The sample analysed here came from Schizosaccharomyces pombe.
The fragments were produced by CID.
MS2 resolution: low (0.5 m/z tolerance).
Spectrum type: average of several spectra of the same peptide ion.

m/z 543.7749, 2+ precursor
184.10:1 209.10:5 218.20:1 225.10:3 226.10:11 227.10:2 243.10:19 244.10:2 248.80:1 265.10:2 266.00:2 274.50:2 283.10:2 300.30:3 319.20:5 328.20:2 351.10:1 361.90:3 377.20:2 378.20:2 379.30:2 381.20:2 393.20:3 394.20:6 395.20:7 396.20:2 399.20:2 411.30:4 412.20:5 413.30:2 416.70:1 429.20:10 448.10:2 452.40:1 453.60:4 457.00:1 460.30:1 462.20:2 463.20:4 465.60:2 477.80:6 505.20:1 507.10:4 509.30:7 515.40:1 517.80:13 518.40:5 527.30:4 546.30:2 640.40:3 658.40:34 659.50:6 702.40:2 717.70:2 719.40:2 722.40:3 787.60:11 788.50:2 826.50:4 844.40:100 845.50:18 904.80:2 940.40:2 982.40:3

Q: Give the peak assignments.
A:
218.20 y2 +AK
319.20 y3 +T
658.40 y6 +LPE
787.60 y7 +E
394.20 y7(2+)
844.40 y8 +G
243.10 b2 +NQ
429.20 b4 +GE
527.30 y5-H2O
640.40 y6-H2O
826.50 y8-H2O
225.10 b2-H2O
226.10 b2-NH3
283.10 b3-NH3
411.30 b4-H2O
412.20 b4-NH3
413.30 b4-NH3 M+1
659.50 y6 M+1
788.50 y7 M+1
845.50 y8 M+1

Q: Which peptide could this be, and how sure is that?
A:
1. NQGELPETAK | secure, 98%

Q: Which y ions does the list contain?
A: y2, y3, y6, y7 and y8.